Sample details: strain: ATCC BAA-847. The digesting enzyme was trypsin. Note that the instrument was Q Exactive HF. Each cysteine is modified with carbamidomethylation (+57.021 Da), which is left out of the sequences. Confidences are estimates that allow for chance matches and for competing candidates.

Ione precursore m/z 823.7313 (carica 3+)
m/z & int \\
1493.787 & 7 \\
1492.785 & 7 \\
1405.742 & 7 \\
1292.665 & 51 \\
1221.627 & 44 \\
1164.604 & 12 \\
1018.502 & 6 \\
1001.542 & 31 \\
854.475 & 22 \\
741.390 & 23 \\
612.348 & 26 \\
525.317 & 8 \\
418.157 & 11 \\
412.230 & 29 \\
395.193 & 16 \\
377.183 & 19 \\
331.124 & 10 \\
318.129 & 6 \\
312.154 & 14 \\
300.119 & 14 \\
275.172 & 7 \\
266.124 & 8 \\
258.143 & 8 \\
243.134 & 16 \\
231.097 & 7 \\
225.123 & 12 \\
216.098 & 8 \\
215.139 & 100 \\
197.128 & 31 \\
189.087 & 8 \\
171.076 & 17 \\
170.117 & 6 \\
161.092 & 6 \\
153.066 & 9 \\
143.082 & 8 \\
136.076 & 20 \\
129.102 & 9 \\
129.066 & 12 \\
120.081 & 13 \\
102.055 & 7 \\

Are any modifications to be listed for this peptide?
None.

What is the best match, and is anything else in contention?
1. EISTESSQDSIAGYFLESLHQK	secure, 99%

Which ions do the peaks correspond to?
a(1) 102.055, immonium F 120.081, internal AG 129.066, y(1)-H2O 129.102, immonium Y 136.076, internal ST-CO 161.092, internal ST-H2O 171.076, internal ST 189.087, a(2) 215.139, internal SQ 216.098, b(2)-H2O 225.123, internal TE 231.097, b(2) 243.134, y(2)-NH3 258.143, internal HQ 266.124, y(2) 275.172, internal STE-H2O 300.119, b(3)-H2O 312.154, internal STE 318.129, internal SQD 331.124, y(3) 412.230, internal SSQD 418.157, y(4) 525.317, y(5) 612.348, y(6) 741.390, y(7) 854.475, y(8) 1001.542, y(9) 1164.604, y(10) 1221.627, y(11) 1292.665, y(12) 1405.742, y(13) 1492.785, y(13) isotope 1493.787